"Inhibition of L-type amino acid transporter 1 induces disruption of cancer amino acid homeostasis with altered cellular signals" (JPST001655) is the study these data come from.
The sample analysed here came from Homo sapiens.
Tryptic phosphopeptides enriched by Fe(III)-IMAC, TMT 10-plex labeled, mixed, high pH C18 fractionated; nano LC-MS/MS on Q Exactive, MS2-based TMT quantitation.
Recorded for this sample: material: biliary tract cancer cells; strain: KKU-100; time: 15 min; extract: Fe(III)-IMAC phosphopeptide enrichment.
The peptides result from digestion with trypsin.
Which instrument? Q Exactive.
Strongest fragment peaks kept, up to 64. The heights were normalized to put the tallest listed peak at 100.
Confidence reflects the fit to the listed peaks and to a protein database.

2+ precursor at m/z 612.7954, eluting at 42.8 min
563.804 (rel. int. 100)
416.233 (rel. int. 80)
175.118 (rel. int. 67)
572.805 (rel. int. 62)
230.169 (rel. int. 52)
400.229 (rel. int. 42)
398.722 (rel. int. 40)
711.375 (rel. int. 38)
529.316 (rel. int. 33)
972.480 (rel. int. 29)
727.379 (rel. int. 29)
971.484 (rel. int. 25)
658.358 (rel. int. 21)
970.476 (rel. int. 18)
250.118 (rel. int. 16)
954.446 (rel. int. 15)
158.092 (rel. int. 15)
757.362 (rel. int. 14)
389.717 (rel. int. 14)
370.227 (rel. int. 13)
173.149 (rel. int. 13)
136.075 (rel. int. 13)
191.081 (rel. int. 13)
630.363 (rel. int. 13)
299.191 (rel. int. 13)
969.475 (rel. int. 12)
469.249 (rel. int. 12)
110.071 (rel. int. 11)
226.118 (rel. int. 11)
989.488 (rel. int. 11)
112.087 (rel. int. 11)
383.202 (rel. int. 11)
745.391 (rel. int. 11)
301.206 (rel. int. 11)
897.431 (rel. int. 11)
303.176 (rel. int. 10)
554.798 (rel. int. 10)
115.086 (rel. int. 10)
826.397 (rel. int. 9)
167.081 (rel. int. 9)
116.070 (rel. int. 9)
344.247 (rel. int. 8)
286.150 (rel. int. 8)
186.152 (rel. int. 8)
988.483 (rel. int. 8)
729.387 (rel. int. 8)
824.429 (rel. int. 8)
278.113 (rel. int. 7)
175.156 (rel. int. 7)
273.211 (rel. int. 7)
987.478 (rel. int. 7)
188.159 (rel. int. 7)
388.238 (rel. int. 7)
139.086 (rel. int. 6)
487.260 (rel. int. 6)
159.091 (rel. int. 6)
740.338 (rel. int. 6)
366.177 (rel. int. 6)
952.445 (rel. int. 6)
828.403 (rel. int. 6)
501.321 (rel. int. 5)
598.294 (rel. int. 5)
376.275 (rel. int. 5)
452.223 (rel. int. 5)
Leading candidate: [TMT6plex]-ADLES[Phospho]PQR (0.99)
Mods: a TMT 6/10/11-plex tag on the N-terminus and phosphorylation on S5; Matched intensity: 55%; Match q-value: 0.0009; Protein: Krueppel-like factor 13 (KLF13, Q9Y2Y9); Protein's organism: Homo sapiens; Neutral mass: 1223.576 Da
Peak labels: [(112.087, "immonium R-17"), (158.092, "y1-17"), (175.118, "y1"), (226.118, "int(PQ)"), (230.169, "tag ion"), (273.211, "a1"), (286.150, "y2-17"), (301.206, "b1"), (303.176, "y2"), (383.202, "y3-17"), (388.238, "a2"), (400.229, "y3"), (416.233, "b2"), (469.249, "y4-98"), (501.321, "a3"), (529.316, "b3"), (563.804, "parent-98(2+)"), (598.294, "y5-98"), (630.363, "a4"), (658.358, "b4"), (711.375, "y6-98"), (727.379, "b5-98"), (824.429, "b6-98"), (826.397, "y7-98")]